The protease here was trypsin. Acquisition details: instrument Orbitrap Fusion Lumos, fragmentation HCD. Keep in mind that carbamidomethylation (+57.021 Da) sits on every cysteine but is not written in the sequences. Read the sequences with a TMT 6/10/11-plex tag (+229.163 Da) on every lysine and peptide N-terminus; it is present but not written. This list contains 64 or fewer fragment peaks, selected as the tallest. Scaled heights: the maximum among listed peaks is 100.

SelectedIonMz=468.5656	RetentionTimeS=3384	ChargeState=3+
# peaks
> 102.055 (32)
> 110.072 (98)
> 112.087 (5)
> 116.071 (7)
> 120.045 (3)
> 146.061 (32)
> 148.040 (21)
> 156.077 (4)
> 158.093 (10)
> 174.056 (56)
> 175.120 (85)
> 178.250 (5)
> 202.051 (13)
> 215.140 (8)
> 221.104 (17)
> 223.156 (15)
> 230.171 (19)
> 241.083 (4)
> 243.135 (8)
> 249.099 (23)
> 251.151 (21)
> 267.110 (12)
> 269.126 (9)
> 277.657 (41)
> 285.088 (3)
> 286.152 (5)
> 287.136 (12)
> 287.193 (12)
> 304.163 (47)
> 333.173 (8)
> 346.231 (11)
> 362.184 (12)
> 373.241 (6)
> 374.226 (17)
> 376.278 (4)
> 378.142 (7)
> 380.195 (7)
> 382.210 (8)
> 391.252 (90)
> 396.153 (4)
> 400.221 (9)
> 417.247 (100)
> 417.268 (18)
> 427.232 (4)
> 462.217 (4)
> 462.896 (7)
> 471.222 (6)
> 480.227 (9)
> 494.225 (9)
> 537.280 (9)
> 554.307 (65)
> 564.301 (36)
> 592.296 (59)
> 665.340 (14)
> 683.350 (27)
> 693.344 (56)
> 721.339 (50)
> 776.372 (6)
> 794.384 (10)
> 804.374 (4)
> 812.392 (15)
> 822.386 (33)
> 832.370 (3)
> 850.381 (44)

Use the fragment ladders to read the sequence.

The precursor has m/z 468.5656 and charge 3+, which gives a neutral mass of 1402.675 Da.

y series from the C-terminal end, starting value H2O + H+ (19.018):
y1 175.120: +156.102 = R
y2 304.163: +129.043 = E
y3 417.247: +113.084 = L/I
y4 554.307: +137.060 = H
y5 683.350: +129.043 = E
y6 812.392: +129.042 = E
The gap from the last y ion to the whole peptide (MH+) is 591.29, which corresponds to a gap, left open

Reading from the N-terminal end, the b series starts at a proton (1.007):
b1 287.193: +286.186 = G with the terminal +229.16
b2 374.226: +87.033 = S
b? 592.296: +218.070 = possibly A + M(+15.99), or M + S
b? 721.339: +129.043 = E
b? 850.381: +129.042 = E

That gives GS{218.070}EEHLER; these steps do not settle the rest. Read L as L or I.

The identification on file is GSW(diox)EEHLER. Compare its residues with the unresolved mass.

The gap of 218.070 is W(diox), calculated 218.069.
The peptide's calculated mass is 1402.668 Da.

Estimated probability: 0.90
Identified fragments:
* 417.247 = y(3)
* 110.072 = imm. H
* 175.120 = y(1)
* 554.307 = y(4)
* 592.296 = b(3)
* 693.344 = a(4)
* 721.339 = b(4)
* 304.163 = y(2)
* 850.381 = b(5)
* 277.657 = y(4)^2
* 564.301 = a(3)
* 822.386 = a(5)
* 102.055 = imm. E
* 683.350 = y(5)
* 249.099 = internal-EH-18
* 251.151 = internal-HL
* 230.171 = intact tag
* 374.226 = b(2)
* 223.156 = internal-HL-28
* 812.392 = y(6)
* 665.340 = y(5)-18
* 287.136 = y(2)-17
* 267.110 = internal-EH
* 362.184 = internal-EHL-18
* 287.193 = b(1)
* 346.231 = a(2)
* 794.384 = y(6)-18
* 158.093 = y(1)-17
* 537.280 = y(4)-17
* 494.225 = b(6)^2
* 400.221 = y(3)-17
* 243.135 = internal-LE
* 333.173 = y(5)-18^2
* 215.140 = internal-LE-28
* 378.142 = internal-EEH-18
* 380.195 = internal-EHL
* 286.152 = y(2)-18
* 112.087 = imm. R-17
* 396.153 = internal-EEH
* 832.370 = b(5)-18